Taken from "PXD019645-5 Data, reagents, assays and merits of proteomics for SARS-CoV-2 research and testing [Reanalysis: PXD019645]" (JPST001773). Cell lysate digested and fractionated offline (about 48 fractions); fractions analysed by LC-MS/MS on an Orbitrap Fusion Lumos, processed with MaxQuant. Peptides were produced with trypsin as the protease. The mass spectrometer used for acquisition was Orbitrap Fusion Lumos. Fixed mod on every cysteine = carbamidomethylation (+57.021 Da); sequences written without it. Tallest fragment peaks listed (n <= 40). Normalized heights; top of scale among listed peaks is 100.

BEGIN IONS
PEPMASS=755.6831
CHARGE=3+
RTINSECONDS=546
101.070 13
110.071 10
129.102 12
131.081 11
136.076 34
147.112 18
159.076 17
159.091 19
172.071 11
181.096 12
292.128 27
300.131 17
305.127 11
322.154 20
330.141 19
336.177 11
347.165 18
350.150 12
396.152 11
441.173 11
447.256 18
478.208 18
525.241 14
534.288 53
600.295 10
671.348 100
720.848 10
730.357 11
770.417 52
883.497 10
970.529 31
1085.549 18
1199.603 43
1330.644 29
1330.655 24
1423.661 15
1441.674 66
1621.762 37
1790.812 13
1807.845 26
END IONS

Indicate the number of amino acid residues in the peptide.
It contains 20 residues.

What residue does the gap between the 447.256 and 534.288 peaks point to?
Gap: 87.032 | Match: serine (S) | Residue mass: 87.032

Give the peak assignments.
671.35 (y(6)), 1441.67 (y(13)-NH3), 534.29 (y(5)), 770.42 (y(7)), 1199.60 (y(11)), 1621.76 (y(14)), 136.08 (imm. Y), 970.53 (y(9)), 1330.64 (y(12)), 292.13 (YQ internal), 1807.85 (y(15)), 322.15 (WY-CO internal), 159.09 (imm. W), 330.14 (b(4)), 1085.55 (y(10)), 447.26 (y(4)), 478.21 (QWY internal), 147.11 (y(1)), 300.13 (NGQ internal), 159.08 (b(2)), 101.07 (imm. Q), 1790.81 (y(15)-NH3), 129.10 (y(1)-H2O), 350.15 (WY internal), 336.18 (y(6)++), 172.07 (NG internal), 441.17 (b(5)-NH3), 131.08 (a(2)), 110.07 (imm. H), 600.30 (y(11)++), 720.85 (y(13)-H2O++), 883.50 (y(8))

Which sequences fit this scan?
ASNGQWYQMNDSLVHSSNVK
Match confidence: 0.99
Next best: none

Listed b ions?
b2 and b4.

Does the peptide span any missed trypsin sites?
Zero missed sites.